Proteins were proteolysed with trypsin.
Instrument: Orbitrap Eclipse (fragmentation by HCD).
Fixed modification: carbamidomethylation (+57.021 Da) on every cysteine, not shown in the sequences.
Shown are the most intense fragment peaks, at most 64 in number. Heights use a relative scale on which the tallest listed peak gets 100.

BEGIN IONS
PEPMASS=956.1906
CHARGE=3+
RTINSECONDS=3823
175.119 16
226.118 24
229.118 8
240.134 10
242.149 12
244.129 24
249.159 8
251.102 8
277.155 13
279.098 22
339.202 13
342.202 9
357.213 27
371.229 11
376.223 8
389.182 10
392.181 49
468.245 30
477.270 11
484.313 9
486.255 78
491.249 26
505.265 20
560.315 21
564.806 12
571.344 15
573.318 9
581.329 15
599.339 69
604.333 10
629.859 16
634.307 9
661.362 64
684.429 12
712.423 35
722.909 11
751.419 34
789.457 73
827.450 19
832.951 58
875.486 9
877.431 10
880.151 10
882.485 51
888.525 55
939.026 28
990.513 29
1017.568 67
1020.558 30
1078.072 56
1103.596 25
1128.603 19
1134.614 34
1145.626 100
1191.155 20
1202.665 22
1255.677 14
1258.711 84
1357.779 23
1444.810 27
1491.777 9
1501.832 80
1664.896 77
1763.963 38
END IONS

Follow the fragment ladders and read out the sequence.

Converting the precursor at m/z 956.1906 (3+) to neutral mass gives 2865.550 Da.

y ladder, read from the C-terminal end, beginning with water plus a proton (19.018):
y1 175.119: +156.101 = R
y ion 560.315: +385.196 = residues left unassigned
y ion 661.362: +101.047 = T
y ion 789.457: +128.095 = K
y ion 888.525: +99.068 = V
y ion 1017.568: +129.043 = E
y ion 1145.626: +128.058 = Q
y ion 1258.711: +113.085 = L/I
y ion 1357.779: +99.068 = V
y ion 1444.810: +87.031 = S
y ion 1501.832: +57.022 = G
y ion 1664.896: +163.064 = Y
y ion 1763.963: +99.067 = V
End of the y ladder to MH+: 1102.59 = residues left unassigned

With a proton (1.007) as the starting point, the b ladder from the N-terminus reads:
b2 229.118: +228.111 = a gap (could be D + L/I, or E + V, or M + P, in either order)
b3 357.213: +128.095 = K
b4 486.255: +129.042 = E
b5 599.339: +113.084 = L/I
b6 712.423: +113.084 = L/I
b7 827.450: +115.027 = D
b8 990.513: +163.063 = Y
b9 1103.596: +113.083 = L/I
b10 1202.665: +99.069 = V

These steps get as far as {228.111}KELLDYLVYGSVLQEVKT{385.196}R, leaving the gaps open. Read L as L or I.

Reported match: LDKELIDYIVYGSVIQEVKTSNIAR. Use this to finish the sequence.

LD weighs 228.111, for the gap of 228.111.
SNIA weighs 385.196, for the gap of 385.196.
Total: 2865.549 Da calculated, 2865.550 Da from the precursor.

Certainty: 0.99
Explained peaks: 1145.626 = y10+, 1258.711 = y11+, 1501.832 = y14+, 486.255 = b4+, 1664.896 = y15+, 789.457 = y7+, 599.339 = b5+, 1017.568 = y9+, 661.362 = y6+, 832.951 = y15++, 1078.072 = y19++, 888.525 = y8+, 882.485 = y16++, 392.181 = int. IDY, 1763.963 = y16+, 712.423 = b6+, 751.419 = y14++, 1134.614 = y20++, 1020.558 = y18++, 468.245 = b4-H2O+, 990.513 = b8+, 939.026 = y17++, 357.213 = b3+, 1444.810 = y13+, 491.249 = int. DYIV, 1103.596 = b9+, 244.129 = int. DK, 1357.779 = y12+, 279.098 = int. DY, 1202.665 = b10+, 560.315 = y5+, 1191.155 = y21++, 505.265 = int. LIDY, 1128.603 = y10-NH3+, 827.450 = b7+, 175.119 = y1+, 629.859 = y11++, 581.329 = b5-H2O+, 571.344 = a5+, 1255.677 = y22++, 339.202 = b3-H2O+, 277.155 = int. YI, 242.149 = int. IQ, 564.806 = y10-NH3++, 684.429 = a6+, 722.909 = y13++, 371.229 = int. KEL, 880.151 = y23+++, 573.318 = y10++, 484.313 = int. KELI, 1491.777 = b13-H2O+, 342.202 = int. LID, 251.102 = int. DY-CO, 249.159 = int. YI-CO, 229.118 = b2+, 376.223 = int. YIV